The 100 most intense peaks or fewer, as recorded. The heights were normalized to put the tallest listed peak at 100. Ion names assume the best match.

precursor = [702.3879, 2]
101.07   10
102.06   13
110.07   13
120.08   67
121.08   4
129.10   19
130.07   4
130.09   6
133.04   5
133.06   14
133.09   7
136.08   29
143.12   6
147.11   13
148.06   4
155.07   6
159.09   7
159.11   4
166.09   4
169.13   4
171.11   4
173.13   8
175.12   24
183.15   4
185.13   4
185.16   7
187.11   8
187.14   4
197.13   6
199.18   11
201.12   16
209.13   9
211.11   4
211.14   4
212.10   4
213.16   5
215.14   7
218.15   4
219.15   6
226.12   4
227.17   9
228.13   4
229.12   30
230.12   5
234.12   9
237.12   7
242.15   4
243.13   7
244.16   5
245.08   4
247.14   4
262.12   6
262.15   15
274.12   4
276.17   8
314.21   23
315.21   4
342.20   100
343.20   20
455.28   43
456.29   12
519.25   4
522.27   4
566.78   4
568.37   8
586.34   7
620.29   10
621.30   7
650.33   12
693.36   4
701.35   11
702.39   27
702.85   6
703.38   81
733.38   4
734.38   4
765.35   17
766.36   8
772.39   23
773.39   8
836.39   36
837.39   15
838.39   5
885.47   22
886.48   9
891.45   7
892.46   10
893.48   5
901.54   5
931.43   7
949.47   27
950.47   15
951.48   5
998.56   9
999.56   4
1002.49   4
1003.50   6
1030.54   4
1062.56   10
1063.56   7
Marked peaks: y1 175.12 | y2 262.15 | y4 522.27 | y5 650.33 | y6 765.35 | y7 836.39 | y8 949.47 | y9 1062.56 | b2 229.12 | b3 342.20 | b4 455.28 | b5 568.37 | y6-CH4SO 701.35 | y7-CH4SO 772.39 | y8-CH4SO 885.47 | y9-CH4SO 998.56 | b2-H2O 211.11 | a1 102.06 | a2 201.12 | a3 314.21 | imm Q 101.07 | a3 13C 315.21 | b3 13C 343.20 | b4 13C 456.29 | y6 13C 766.36 | y7-CH4SO 13C 773.39 | y7 13C 837.39 | y7 13C2 838.39 | y8-CH4SO 13C 886.48 | y8 13C 950.47 | y8 13C2 951.48 | y9 13C 1063.56
Proposed peptides:
  (+27.99)-TVLLLADQM(+15.99)ISR [0.90]
Share of listed intensity explained: 48%
Bonds covered: 9 of 11
Precursor neutral mass: 1402.761 Da
Residues the ladder does not order: T1-V2, M9-I10

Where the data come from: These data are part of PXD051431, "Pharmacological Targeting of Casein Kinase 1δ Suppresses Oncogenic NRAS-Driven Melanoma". The sample derives from Homo sapiens. Cleaved with trypsin. Acquisition details: instrument Q Exactive, fragmentation HCD.